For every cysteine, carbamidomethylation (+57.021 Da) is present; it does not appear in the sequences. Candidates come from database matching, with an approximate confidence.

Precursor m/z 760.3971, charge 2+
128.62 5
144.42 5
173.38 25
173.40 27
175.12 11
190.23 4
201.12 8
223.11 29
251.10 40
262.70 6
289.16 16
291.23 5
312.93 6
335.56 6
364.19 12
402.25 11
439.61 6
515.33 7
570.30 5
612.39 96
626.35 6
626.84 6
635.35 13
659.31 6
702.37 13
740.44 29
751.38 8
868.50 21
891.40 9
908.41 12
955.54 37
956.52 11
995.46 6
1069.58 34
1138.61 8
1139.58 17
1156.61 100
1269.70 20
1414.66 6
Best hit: SYISNSQQPLLNR, 99%
Mods: none | Theoretical neutral mass: 1518.7791 Da | Error: +0.4 ppm | Matched intensity: 80% | Cleavages seen: 11 of 12 | From protein: Penicillin-binding protein A (pbpA, A0A0D8FUB7) | Protein positions: 193-205 | Species: Ferrimicrobium acidiphilum | Measured neutral mass: 1518.780 Da
What each peak is: 1156.61 is y10, 612.39 is y5, 251.10 is b2, 955.54 is y8, 1069.58 is y9, 740.44 is y6, 223.11 is a2, 868.50 is y7, 1269.70 is y11, 1139.58 is y10-NH3, 289.16 is y2, 635.35 is y11++, 364.19 is b3, 908.41 is b8, 402.25 is y3, 175.12 is y1, 891.40 is b8-NH3, 201.12 is int(IS), 751.38 is precursor-H2O++, 1138.61 is y10-H2O, 515.33 is y4, 626.35 is y11-H2O++, 626.84 is y11-NH3++, 570.30 is y10-NH3++

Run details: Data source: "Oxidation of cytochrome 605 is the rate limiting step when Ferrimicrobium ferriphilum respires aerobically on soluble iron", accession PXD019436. The sample originates from Ferrimicrobium acidiphilum DSM 19497. Conditions of this sample: run type: fraction series; strain: DSM 19497; material: cells; fraction: basic reverse phase fraction 08. The proteins were cleaved with trypsin. Instrument and fragmentation method: Orbitrap Fusion, HCD.